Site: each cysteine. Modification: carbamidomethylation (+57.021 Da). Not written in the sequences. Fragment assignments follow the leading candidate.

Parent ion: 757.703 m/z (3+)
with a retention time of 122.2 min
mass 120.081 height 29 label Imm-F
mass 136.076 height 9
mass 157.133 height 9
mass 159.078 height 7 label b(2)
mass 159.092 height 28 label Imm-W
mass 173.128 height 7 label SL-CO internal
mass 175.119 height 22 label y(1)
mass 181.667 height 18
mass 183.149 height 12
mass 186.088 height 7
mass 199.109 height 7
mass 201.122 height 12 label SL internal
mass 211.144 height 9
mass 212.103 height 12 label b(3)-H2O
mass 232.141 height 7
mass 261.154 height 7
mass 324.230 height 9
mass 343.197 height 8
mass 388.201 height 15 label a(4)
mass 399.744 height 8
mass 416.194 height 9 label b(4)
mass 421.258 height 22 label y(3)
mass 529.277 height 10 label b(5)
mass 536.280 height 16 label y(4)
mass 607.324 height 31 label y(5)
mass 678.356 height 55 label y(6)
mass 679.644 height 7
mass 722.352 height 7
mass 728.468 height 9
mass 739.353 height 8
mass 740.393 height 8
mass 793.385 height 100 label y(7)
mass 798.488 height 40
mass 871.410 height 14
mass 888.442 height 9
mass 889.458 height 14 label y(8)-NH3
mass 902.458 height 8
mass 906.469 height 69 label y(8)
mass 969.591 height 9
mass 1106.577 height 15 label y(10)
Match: GTAWLDTGTFDSLLDAADFVR, probability 99%
Mods: none | Chemical formula: C102H151N25O34 | Calculated mass: 2270.0855 Da | Backbone bonds with an ion: 11 of 20 | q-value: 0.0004 | Protein's organism: Mycobacterium tuberculosis | Precursor neutral mass: 2270.087 Da

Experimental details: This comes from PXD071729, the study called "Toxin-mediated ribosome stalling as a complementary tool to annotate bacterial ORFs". Species sampled: Mycobacterium tuberculosis H37Rv. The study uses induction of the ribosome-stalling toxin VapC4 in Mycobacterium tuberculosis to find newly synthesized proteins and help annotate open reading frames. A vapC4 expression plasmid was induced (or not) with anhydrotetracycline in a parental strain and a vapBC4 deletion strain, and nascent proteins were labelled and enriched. The peptides come from proteins digested with trypsin. Acquisition instrument: Orbitrap Eclipse.